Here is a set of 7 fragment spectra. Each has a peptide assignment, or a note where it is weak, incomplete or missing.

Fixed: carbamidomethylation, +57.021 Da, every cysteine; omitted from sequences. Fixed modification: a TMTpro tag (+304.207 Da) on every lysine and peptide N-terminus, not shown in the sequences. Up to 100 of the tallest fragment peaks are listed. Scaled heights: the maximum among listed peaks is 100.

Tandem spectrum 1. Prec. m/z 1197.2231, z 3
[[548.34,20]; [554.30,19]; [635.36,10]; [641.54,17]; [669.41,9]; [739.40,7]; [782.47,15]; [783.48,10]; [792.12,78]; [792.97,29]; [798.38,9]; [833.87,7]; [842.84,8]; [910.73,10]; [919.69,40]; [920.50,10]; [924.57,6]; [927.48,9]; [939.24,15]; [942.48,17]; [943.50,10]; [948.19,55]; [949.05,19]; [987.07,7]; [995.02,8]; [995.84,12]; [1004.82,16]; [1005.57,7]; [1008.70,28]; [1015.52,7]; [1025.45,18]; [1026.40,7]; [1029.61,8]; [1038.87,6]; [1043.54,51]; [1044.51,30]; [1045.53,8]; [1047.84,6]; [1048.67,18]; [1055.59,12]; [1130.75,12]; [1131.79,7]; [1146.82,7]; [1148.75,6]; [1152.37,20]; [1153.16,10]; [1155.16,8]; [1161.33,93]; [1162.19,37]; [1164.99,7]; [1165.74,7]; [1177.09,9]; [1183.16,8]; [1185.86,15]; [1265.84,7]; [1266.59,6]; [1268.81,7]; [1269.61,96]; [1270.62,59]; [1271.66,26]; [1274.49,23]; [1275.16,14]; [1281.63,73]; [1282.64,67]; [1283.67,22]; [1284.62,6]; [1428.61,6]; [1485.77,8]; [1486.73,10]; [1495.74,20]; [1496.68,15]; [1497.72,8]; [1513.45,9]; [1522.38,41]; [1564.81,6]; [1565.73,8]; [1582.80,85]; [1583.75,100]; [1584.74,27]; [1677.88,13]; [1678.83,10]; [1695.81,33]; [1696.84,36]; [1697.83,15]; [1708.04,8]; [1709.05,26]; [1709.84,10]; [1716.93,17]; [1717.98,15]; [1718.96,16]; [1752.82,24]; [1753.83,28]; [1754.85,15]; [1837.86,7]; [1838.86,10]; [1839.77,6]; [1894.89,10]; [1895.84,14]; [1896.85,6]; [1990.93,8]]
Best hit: GADSFCTPEPESLGPGTPGFPEQEEDELHR (0.99)
Calculated monoisotopic mass: 3588.6276 Da; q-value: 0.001
Ion assignments: 548.34 = b3, 554.30 = y4, 635.36 = b4, 641.54 = y10(2+), 669.41 = y5, 782.47 = b5, 783.48 = b5 13C, 792.12 = y13(2+) or b12(2+), 798.38 = y6, 919.69 = y16(2+), 924.57 = b6-18, 927.48 = y7, 942.48 = b6, 943.50 = b6 13C, 948.19 = y17(2+), 1004.82 = y18(2+) or b17(2+), 1015.52 = a7, 1025.45 = b7-18, 1026.40 = b7-18 13C, 1043.54 = b7, 1044.51 = b7 13C, 1055.59 = y8, 1155.16 = b20(2+), 1161.33 = y21(2+), 1269.61 = b9, 1270.62 = b9 13C, 1274.49 = y23(2+), 1281.63 = y10, 1282.64 = y10 13C, 1428.61 = y11, 1485.77 = y12, 1486.73 = y12 13C, 1495.74 = b11, 1496.68 = b11 13C, 1565.73 = y13-17 or b12-17, 1582.80 = y13 or b12, 1677.88 = b13-18, 1678.83 = b13-18 13C, 1695.81 = b13, 1696.84 = b13 13C, 1752.82 = b14, 1753.83 = b14 13C, 1837.86 = y16, 1894.89 = y17, 1895.84 = y17 13C, 1990.93 = y18-17

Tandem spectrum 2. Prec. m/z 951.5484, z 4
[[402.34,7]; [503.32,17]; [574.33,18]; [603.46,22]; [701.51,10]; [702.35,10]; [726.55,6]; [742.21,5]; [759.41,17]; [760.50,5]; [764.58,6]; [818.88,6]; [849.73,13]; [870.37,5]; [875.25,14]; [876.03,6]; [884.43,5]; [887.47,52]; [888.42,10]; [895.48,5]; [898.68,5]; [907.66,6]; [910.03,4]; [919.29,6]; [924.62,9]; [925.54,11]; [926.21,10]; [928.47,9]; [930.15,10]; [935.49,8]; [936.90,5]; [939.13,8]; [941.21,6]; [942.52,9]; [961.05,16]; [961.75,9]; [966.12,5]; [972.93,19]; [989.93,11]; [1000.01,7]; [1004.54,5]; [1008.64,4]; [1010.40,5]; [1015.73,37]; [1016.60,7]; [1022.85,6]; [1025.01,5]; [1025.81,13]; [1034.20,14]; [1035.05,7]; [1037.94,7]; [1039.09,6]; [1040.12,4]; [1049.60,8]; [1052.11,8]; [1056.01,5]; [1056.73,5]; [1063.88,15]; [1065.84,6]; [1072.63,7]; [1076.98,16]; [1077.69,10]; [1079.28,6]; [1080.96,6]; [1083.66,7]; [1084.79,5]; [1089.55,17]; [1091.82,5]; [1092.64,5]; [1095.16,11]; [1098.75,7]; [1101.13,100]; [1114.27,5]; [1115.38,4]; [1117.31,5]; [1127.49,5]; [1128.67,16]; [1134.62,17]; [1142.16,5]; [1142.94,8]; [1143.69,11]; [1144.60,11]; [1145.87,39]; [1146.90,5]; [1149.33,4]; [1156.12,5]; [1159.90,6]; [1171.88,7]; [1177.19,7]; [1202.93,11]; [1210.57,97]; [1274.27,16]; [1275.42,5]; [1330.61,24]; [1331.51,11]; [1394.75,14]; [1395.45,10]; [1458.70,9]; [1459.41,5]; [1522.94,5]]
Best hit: LIAGNKPVSFLTAQ[Deamidated]QLQQLQQQGQATQVR (0.40); or LIAGNKPVSFLTAQQ[Deamidated]LQQLQQQGQATQVR (0.25); or LIAGNKPVSFLTAQQLQ[Deamidated]QLQQQGQATQVR (0.15); or LIAGNKPVSFLTAQQLQQ[Deamidated]LQQQGQATQVR (0.05)
These differ only in where the modification sits.
Ion assignments, taking the likeliest candidate: 402.34 = y3, 503.32 = y4, 574.33 = y5, 603.46 = b6(2+), 701.51 = b8(2+), 702.35 = y6, 759.41 = y7, 760.50 = y7 13C, 875.25 = b11(2+), 887.47 = y8, 888.42 = y8 13C, 925.54 = b12(2+), 961.05 = b13(2+), 1015.73 = y9, 1025.81 = b14(2+), 1089.55 = b15(2+), 1143.69 = y10, 1145.87 = b16(2+), 1210.57 = b17(2+), 1274.27 = b18(2+), 1394.75 = b20(2+), 1522.94 = b22(2+)

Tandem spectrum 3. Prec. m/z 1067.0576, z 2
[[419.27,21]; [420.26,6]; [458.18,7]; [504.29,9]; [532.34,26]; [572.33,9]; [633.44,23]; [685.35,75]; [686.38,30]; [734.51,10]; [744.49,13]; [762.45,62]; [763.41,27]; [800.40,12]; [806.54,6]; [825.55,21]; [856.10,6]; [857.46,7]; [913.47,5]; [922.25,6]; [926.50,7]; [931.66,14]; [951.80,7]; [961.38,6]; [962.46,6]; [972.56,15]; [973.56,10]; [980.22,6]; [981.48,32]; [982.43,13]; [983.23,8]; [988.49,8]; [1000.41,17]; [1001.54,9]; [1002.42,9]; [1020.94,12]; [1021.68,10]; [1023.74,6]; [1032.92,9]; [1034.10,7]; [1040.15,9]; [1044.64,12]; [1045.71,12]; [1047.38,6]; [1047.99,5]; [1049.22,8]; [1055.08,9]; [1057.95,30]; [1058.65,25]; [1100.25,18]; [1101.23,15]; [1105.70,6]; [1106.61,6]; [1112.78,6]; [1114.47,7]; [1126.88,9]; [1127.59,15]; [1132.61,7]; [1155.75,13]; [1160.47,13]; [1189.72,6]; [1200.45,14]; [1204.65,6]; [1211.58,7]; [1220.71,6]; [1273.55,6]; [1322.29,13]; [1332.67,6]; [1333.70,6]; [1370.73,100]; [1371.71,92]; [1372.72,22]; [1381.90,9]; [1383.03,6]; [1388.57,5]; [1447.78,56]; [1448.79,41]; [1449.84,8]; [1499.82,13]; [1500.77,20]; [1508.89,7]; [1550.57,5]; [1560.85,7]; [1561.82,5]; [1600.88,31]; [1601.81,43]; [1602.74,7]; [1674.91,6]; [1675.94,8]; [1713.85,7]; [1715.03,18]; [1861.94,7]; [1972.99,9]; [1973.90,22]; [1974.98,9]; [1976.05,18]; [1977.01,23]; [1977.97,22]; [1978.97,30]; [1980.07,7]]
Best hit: NITEPLCSLDINWPR at M+1 (0.99)
Calculated monoisotopic mass: 2131.1057 Da; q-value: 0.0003
Ion assignments: 419.27 = b1, 420.26 = b1 13C, 458.18 = y3, 504.29 = a2, 532.34 = b2, 572.33 = y4, 633.44 = b3, 685.35 = y5, 686.38 = y5 13C, 734.51 = a4, 744.49 = b4-18, 762.45 = b4, 763.41 = b4 13C, 800.40 = y6, 857.46 = y14(2+), 913.47 = y7, 972.56 = b6, 973.56 = b6 13C, 1000.41 = y8, 1001.54 = y8 13C, 1114.47 = b7-18, 1132.61 = b7, 1160.47 = y9, 1273.55 = y10, 1332.67 = b9, 1333.70 = b9 13C, 1370.73 = y11, 1371.71 = y11 13C, 1447.78 = b10, 1448.79 = b10 13C, 1499.82 = y12, 1560.85 = b11, 1561.82 = b11 13C, 1600.88 = y13, 1674.91 = b12, 1675.94 = b12 13C, 1713.85 = y14

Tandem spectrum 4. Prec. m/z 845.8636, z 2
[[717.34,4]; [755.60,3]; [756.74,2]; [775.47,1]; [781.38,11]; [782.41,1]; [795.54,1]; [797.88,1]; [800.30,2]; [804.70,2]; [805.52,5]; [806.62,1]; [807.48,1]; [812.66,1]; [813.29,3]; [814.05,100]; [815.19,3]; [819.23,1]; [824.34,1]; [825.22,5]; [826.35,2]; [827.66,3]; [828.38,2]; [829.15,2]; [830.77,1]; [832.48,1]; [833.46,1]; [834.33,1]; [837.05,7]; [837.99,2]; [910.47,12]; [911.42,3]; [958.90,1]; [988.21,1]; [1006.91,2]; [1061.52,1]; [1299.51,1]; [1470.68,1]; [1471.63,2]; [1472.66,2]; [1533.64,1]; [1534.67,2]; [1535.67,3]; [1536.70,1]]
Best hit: SGWCDGNSNM[Oxidation]SR (0.35)
Ion assignments: 781.38 = y7, 782.41 = y7 13C, 837.05 = precursor-18(2+), 910.47 = b5, 911.42 = b5 13C

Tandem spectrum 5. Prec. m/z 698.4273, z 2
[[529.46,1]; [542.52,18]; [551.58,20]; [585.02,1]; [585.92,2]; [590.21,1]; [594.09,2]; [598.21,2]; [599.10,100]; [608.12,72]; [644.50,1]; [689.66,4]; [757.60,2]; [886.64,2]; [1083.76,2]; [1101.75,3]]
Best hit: LIILENTIY (0.90)
Calculated monoisotopic mass: 1394.8346 Da; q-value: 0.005
Ion assignments: 689.66 = precursor-18(2+), 757.60 = b4, 886.64 = b5, 1083.76 = b7-18, 1101.75 = b7

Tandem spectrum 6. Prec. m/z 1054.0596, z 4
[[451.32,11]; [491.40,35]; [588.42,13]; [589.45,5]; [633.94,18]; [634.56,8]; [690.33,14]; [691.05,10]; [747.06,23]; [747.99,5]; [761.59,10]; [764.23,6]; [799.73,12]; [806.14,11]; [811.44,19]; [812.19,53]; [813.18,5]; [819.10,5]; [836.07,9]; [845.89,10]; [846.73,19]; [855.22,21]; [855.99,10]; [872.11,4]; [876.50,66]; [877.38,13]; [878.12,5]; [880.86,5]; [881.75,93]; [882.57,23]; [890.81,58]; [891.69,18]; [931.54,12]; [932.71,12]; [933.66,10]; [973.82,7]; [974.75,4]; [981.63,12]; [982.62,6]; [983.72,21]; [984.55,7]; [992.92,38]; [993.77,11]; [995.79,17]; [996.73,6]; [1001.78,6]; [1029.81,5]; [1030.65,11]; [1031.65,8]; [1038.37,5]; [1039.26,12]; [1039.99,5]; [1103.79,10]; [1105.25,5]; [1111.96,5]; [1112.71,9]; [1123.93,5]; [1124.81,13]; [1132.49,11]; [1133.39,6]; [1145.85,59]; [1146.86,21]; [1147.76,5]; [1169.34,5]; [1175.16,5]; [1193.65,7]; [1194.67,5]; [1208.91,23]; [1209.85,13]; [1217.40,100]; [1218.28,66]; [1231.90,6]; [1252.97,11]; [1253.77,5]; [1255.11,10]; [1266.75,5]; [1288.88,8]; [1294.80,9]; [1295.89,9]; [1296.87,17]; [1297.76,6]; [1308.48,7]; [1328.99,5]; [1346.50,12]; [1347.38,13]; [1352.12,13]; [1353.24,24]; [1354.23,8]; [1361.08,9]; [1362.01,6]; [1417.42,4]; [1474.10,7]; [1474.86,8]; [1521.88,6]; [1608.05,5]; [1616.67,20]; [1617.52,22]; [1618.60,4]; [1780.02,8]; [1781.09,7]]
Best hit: KEN[Deamidated]GIDIIESAPLEQTNNDNLTYVDEVHK at M+1 (0.90)
Calculated monoisotopic mass: 4211.2055 Da
Ion assignments: 451.32 = y1, 491.40 = b3(2+), 588.42 = y2, 589.45 = y2 13C, 633.94 = b6(2+), 690.33 = b7(2+), 747.06 = b8(2+), 761.59 = y10(2+), 811.44 = b9(2+), 819.10 = y11(2+), 855.22 = b10(2+), 890.81 = b11(2+), 931.54 = y5, 981.63 = b3, 982.62 = b3 13C, 983.72 = y14(2+), 995.79 = b13(2+), 1030.65 = y6, 1031.65 = y6 13C, 1111.96 = y16(2+), 1193.65 = y7, 1194.67 = y7 13C, 1217.40 = y18(2+), 1231.90 = b17(2+), 1252.97 = y19(2+), 1266.75 = b6, 1288.88 = b18(2+), 1294.80 = y8, 1346.50 = b19(2+), 1361.08 = y21(2+), 1417.42 = y22(2+), 1474.10 = y23(2+), 1474.86 = b8-18, 1521.88 = y10, 1616.67 = y26(2+), 1780.02 = b11, 1781.09 = b11 13C

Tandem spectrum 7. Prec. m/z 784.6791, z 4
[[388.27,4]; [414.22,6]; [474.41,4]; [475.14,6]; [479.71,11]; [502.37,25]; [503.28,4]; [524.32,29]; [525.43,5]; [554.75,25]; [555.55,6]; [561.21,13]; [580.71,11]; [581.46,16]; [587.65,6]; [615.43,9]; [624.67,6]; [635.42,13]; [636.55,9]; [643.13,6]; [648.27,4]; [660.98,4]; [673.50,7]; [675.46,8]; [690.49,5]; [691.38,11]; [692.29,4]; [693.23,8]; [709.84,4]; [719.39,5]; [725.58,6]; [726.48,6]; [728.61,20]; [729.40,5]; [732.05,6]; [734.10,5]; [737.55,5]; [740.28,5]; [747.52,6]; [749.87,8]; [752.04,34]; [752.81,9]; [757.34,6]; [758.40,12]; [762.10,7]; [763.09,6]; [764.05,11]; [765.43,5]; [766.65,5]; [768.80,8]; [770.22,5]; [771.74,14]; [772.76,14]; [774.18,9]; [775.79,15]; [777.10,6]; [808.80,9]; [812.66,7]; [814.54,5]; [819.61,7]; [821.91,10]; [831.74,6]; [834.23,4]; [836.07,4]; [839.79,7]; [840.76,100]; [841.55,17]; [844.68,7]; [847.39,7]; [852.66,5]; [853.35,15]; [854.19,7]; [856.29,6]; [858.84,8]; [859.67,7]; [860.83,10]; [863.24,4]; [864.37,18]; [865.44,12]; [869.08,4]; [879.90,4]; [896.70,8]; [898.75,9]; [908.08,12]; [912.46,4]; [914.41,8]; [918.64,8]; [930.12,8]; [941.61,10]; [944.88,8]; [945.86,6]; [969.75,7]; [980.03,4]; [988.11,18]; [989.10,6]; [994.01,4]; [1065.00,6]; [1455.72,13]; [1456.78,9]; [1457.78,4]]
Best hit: ISTSPSVALSKPYMTVSSEFPAAR at M+1 (0.90)
Calculated monoisotopic mass: 3133.6979 Da; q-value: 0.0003
Ion assignments: 414.22 = y4, 561.21 = y5, 693.23 = b4, 728.61 = y13(2+), 840.76 = b11(2+), 864.37 = y8, 865.44 = y8 13C, 988.11 = y15(2+), 1455.72 = y13, 1456.78 = y13 13C

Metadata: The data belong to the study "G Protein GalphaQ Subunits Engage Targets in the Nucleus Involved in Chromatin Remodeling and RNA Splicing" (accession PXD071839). Source species: Homo sapiens. Recorded for this sample: strain: HEK293A; material: cells; extract: streptavidin pulldown of biotinylated proteins; multiplexed conditions: Galphaq(Q209L)-TurboID, Galphaq(wild type)-TurboID, TurboID-CaaX control. Enzyme: trypsin. Run on Orbitrap Fusion, fragmented with CID. The fragment scans are low resolution (about ±0.5 m/z).